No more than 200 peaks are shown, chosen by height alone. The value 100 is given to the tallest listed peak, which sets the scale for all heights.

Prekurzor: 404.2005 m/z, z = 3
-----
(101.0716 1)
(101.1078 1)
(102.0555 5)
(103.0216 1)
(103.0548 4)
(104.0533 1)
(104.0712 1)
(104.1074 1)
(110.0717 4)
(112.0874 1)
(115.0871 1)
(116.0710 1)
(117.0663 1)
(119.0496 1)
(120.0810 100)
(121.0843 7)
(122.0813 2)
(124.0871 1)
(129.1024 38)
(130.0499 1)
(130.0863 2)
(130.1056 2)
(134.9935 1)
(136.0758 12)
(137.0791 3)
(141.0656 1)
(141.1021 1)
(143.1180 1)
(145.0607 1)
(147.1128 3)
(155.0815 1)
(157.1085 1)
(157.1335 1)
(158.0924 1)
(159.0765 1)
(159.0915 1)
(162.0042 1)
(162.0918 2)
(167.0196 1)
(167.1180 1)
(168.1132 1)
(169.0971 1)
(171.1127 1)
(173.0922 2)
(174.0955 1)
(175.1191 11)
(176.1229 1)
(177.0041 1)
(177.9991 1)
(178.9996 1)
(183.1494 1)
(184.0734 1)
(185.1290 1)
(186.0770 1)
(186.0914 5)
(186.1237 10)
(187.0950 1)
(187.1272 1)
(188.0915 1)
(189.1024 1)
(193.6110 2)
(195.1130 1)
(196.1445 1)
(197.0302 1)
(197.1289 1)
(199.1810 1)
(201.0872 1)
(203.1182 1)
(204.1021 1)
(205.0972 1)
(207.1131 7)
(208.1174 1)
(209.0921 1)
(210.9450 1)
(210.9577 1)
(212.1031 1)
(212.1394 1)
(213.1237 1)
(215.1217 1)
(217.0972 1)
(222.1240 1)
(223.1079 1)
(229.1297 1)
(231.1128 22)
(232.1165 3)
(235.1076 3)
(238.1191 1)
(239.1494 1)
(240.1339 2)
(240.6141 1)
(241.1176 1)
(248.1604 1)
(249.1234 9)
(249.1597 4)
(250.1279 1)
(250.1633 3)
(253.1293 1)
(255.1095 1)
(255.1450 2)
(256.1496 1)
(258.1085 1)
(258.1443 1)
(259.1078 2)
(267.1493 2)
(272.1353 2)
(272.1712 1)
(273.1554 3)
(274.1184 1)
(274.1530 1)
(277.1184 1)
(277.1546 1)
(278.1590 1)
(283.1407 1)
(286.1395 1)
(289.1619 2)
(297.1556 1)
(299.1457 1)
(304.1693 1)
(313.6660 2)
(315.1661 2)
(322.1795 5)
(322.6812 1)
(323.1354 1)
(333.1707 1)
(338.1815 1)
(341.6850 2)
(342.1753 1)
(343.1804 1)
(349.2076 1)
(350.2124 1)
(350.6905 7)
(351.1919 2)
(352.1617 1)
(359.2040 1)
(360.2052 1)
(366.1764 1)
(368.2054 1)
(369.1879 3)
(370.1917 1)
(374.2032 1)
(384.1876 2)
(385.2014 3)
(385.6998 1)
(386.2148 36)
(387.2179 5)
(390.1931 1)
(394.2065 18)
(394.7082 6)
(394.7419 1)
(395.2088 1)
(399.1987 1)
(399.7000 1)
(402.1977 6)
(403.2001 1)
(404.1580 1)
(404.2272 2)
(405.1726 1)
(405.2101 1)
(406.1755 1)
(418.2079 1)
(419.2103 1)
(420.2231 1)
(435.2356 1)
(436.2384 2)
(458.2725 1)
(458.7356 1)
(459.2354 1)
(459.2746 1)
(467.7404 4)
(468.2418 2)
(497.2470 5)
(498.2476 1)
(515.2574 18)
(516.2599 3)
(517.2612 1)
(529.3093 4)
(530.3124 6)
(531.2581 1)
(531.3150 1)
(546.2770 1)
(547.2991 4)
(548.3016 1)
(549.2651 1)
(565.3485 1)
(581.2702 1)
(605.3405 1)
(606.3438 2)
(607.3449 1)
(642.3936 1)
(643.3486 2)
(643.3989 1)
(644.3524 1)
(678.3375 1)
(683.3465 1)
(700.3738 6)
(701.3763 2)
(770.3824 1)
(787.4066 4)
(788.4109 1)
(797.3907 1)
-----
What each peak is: 175.1191 -> y_1, 289.1619 -> y_2, 386.2148 -> y_3, 193.6110 -> y_3 2+, 515.2574 -> y_4, 643.3486 -> y_5, 322.1795 -> y_5 2+, 700.3738 -> y_6, 350.6905 -> y_6 2+, 787.4066 -> y_7, 394.2065 -> y_7 2+, 467.7404 -> y_8 2+, 277.1184 -> b_2, 157.1085 -> y_1-H2O, 158.0924 -> y_1-NH3, 272.1353 -> y_2-NH3, 368.2054 -> y_3-H2O, 369.1879 -> y_3-NH3, 497.2470 -> y_4-H2O, 313.6660 -> y_5-NH3 2+, 683.3465 -> y_6-NH3, 341.6850 -> y_6-H2O 2+, 342.1753 -> y_6-NH3 2+, 770.3824 -> y_7-NH3, 385.2014 -> y_7-H2O 2+, 458.7356 -> y_8-H2O 2+, 259.1078 -> b_2-H2O, 102.0555 -> a_1, 249.1234 -> a_2, 117.0663 -> internal SG-CO, 145.0607 -> internal SG, 186.1237 -> internal GK, 207.1131 -> internal FS-CO, 212.1031 -> internal PN, 217.0972 -> internal FS-H2O, 235.1076 -> internal FS, 240.1339 -> internal KE-H2O, 255.1450 -> internal SGK-H2O, 258.1443 -> internal KE, 273.1554 -> internal SGK, 297.1556 -> internal GKE-H2O, 315.1661 -> internal GKE, 402.1977 -> internal SGKE, 420.2231 -> internal FSGK, 101.1078 -> imm. K, 112.0874 -> imm. R-NH3, 120.0810 -> imm. F, 121.0843 -> imm. F M+1, 176.1229 -> y_1 M+1, 187.1272 -> internal GK M+1, 208.1174 -> internal FS-CO M+1, 250.1279 -> a_2 M+1, 256.1496 -> internal SGK-H2O M+1, 322.6812 -> y_5 2+ M+1, 351.1919 -> y_6 2+ M+1, 370.1917 -> y_3-NH3 M+1, 385.6998 -> y_7-H2O 2+ M+1, 387.2179 -> y_3 M+1, 394.7082 -> y_7 2+ M+1, 395.2088 -> y_7 2+ M+2, 403.2001 -> internal SGKE M+1, 459.2354 -> y_8-H2O 2+ M+1, 468.2418 -> y_8 2+ M+1, 498.2476 -> y_4-H2O M+1, 516.2599 -> y_4 M+1, 517.2612 -> y_4 M+2, 644.3524 -> y_5 M+1, 701.3763 -> y_6 M+1, 788.4109 -> y_7 M+1
Suggested sequence: EFFSGKEPNR (0.99)
Modifications: none
Theoretical neutral mass: 1209.5778 Da
Precursor error: +1.5 ppm
Bonds covered: 8 of 9
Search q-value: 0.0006
Precursor neutral mass: 1209.580 Da

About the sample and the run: Species sampled: Macrostomum lignano. Sample details: strain: DV1. Digestion was done with trypsin. MS2 spectra: HCD, acquired on Q Exactive.